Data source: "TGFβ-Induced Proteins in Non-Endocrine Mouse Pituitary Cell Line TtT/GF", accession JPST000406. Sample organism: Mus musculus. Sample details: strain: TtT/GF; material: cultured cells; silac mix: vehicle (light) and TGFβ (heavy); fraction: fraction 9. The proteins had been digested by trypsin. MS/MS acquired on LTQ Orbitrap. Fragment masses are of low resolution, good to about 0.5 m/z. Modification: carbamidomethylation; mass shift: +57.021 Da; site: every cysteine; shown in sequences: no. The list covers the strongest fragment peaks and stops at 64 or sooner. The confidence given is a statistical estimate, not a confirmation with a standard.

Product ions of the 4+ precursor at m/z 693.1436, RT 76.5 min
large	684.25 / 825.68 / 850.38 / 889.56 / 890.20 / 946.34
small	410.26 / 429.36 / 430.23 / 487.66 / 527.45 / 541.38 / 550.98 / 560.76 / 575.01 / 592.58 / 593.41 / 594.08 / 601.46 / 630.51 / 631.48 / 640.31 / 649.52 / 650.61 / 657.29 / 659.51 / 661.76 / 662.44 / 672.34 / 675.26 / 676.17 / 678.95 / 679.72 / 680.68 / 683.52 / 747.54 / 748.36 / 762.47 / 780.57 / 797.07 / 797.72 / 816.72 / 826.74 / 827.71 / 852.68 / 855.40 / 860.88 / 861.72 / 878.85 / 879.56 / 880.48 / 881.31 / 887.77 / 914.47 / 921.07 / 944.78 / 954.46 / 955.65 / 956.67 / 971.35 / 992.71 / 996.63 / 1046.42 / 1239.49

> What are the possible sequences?
1) SK[Label:13C(6)]DDQVTVIGAGVTLHEALAAAESLK[Label:13C(6)]K[Label:13C(6)] (99%)

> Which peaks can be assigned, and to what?
y18++ 889.56; y16++ 825.68; y19++ 946.34; y25+++ 850.38; y14++ 747.54; y17++ 860.88; y15++ 797.07; y21++ 1046.42; b7+ 780.57; b17++ 878.85; y12++ 640.31; y16-H2O++ 816.72; b11++ 560.76; b9+ 992.71; b18++ 914.47; y10-NH3+ 996.63

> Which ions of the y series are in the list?
y12, y14, y15, y16, y17, y18, y19, y21 and y25.